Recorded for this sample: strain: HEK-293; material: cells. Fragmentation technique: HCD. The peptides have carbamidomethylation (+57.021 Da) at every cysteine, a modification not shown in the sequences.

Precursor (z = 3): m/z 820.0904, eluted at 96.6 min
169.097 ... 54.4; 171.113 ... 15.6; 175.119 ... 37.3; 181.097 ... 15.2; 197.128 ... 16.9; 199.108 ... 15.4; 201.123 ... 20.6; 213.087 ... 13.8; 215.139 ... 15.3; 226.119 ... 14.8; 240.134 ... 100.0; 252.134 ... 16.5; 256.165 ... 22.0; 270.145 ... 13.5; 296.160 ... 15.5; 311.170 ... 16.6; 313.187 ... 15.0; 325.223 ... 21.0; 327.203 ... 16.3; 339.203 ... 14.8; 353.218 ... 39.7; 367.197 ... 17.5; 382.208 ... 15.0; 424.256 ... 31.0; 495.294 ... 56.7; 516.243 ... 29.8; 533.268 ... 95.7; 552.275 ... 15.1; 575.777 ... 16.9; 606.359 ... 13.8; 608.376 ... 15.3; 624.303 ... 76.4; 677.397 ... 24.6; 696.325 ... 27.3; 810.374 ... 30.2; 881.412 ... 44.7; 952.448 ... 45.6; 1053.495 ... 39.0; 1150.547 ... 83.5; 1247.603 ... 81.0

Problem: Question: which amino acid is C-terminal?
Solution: R = arginine.

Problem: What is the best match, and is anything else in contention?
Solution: PAALAALSLTGSGTPPTAANYPSSSR (prob. 0.99)

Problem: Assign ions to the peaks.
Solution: 169.10 -> b2; 171.11 -> internal TP-CO; 175.12 -> y1; 181.10 -> internal TP-H2O; 197.13 -> internal LT-H2O; 199.11 -> internal TP; 201.12 -> internal LS; 215.14 -> internal LT; 240.13 -> b3; 252.13 -> internal PTA-H2O; 256.17 -> internal AAL; 270.15 -> internal PTA; 296.16 -> internal TPP; 325.22 -> a4; 327.20 -> internal AALA; 353.22 -> b4; 367.20 -> internal PPTA; 424.26 -> b5; 495.29 -> b6; 516.24 -> y5-NH3; 533.27 -> y5; 552.28 -> internal PPTAAN; 575.78 -> y11 2+; 608.38 -> b7; 624.30 -> y12 2+; 677.40 -> b8-H2O; 696.33 -> y6; 810.37 -> y7; 881.41 -> y8; 952.45 -> y9; 1053.50 -> y10; 1150.55 -> y11; 1247.60 -> y12